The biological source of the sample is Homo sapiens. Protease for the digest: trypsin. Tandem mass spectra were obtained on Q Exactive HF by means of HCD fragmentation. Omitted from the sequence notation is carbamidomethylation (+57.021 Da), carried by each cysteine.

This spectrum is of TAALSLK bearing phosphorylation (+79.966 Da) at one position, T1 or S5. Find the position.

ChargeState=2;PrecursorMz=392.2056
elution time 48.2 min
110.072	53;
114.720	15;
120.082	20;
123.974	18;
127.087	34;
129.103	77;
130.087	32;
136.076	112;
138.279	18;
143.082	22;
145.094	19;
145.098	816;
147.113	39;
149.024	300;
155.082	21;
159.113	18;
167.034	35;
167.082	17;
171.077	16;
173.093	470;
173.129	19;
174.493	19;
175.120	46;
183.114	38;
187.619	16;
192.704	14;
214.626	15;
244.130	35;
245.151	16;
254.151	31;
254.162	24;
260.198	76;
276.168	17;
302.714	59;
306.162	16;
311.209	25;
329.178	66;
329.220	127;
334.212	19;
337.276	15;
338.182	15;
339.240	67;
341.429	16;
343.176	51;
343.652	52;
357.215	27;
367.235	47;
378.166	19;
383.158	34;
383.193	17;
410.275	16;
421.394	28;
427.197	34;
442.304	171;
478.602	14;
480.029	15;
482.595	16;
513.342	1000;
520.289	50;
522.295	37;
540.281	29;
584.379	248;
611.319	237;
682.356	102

The evidence from b2 at 173.093, y5 at 611.319 and y6 at 682.356 fits S5 and not T1. It is on S5, making the peptide TAALS[Phospho]LK.

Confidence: secure
Fragment assignments:
129.10 → y1-H2O
130.09 → y1-NH3
143.08 → internal-AA
145.10 → a2
147.11 → y1
155.08 → b2-H2O
173.09 → b2
244.13 → b3
260.20 → y2
306.16 → y5(2+)
329.22 → y3-H3PO4
357.22 → b4
427.20 → y3
442.30 → y4-H3PO4
513.34 → y5-H3PO4
540.28 → y4
584.38 → y6-H3PO4
611.32 → y5
682.36 → y6